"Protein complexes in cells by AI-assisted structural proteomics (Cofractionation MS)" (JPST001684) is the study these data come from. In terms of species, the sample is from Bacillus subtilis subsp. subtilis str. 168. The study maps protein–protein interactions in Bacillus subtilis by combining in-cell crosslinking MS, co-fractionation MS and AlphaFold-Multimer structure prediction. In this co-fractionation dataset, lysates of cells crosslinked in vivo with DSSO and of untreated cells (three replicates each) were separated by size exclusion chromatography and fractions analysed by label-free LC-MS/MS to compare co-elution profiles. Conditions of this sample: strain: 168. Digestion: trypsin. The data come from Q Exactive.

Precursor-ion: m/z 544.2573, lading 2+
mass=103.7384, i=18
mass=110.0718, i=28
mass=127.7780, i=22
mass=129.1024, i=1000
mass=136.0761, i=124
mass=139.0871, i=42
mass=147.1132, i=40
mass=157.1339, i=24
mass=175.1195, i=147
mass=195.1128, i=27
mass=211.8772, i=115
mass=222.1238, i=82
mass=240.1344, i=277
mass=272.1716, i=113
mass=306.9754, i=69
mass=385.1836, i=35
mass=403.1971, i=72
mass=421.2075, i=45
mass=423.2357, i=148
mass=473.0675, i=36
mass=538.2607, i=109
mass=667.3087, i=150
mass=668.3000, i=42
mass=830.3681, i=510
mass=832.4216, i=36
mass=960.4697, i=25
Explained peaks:
y(1): 175.1195
y(3): 423.2357
y(4): 538.2607
y(5): 667.3087
y(6): 830.3681
b(3): 421.2075
b(2)-H2O: 240.1344
b(3)-H2O: 403.1971
immonium Y: 136.0761
Putative peptide: EKYEDFTR (secure)
Formula: C48H70N12O17; Share of listed intensity explained: 47%; Bond coverage: 5 of 7; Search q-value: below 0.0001; Species: Bacillus subtilis; Residues the ladder does not order: E1-K2, F6-T7